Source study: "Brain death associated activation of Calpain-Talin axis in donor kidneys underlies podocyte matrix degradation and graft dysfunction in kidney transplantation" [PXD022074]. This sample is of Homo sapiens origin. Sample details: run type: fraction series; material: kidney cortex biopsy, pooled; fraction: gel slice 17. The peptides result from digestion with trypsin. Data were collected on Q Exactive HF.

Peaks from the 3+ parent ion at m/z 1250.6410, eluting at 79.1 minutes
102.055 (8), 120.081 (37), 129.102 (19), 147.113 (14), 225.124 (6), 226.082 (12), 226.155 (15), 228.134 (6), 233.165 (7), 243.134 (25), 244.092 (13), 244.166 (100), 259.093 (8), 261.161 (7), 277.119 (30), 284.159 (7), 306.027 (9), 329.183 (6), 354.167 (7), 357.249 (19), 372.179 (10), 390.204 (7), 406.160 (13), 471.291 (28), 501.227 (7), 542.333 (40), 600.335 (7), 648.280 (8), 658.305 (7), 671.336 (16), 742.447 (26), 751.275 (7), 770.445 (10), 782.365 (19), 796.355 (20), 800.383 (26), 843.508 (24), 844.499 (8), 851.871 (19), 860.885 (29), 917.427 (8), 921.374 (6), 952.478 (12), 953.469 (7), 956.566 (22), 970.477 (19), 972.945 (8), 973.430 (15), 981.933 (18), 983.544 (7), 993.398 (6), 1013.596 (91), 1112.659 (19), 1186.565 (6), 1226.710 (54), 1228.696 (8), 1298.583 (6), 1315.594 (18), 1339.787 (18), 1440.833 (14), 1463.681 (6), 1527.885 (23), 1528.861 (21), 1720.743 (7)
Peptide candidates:
1) (+42.01)-SNEGKLEGLTDEFEELEFLSTINVGLTSIANLPK (confidence 0.85)
Molecular formula: C166H265N39O59
Intensity explained: 89%
Bond coverage: 24 of 33
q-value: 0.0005
Taxon: Homo sapiens
Measured neutral mass: 3748.901 Da
Order not shown by the fragments: S1-N2, E3-L6, G8-L9, T10-D11, F13-E14, F18-L19, S28-I29
Assigned peaks:
102.055 8 a1
120.081 37 immonium F
129.102 19 y1-18
147.113 14 y1
225.124 6 int. LE-18
226.082 12 b2-18
226.155 15 y2-18
228.134 6 int. IN
233.165 7 int. FL-28
243.134 25 int. LE
244.092 13 b2
244.166 100 y2
259.093 8 int. EE
261.161 7 int. FL
277.119 30 int. EF
284.159 7 unassigned
306.027 9 unassigned
329.183 6 int. TIN
354.167 7 int. EEL-18
357.249 19 y3
372.179 10 int. EEL
390.204 7 int. LEF
406.160 13 int. EFE
471.291 28 y4
501.227 7 unassigned
542.333 40 y5
600.335 7 unassigned
648.280 8 unassigned
658.305 7 b12^2
671.336 16 b6
742.447 26 y7
751.275 7 unassigned
770.445 10 unassigned
782.365 19 b7-18
796.355 20 b14^2
800.383 26 b7
843.508 24 y8
844.499 8 unassigned
851.871 19 b15-18^2
860.885 29 b15^2
917.427 8 b16^2
921.374 6 unassigned
952.478 12 b9-18
953.469 7 b9-17
956.566 22 y9
970.477 19 b9
972.945 8 b17-18^2
973.430 15 b17-17^2
981.933 18 b17^2
983.544 7 unassigned
993.398 6 unassigned
1013.596 91 y10
1112.659 19 y11
1186.565 6 b11
1226.710 54 y12
1228.696 8 unassigned
1298.583 6 b12-17
1315.594 18 b12
1339.787 18 y13
1440.833 14 y14
1463.681 6 unassigned
1527.885 23 y15
1528.861 21 unassigned
1720.743 7 b15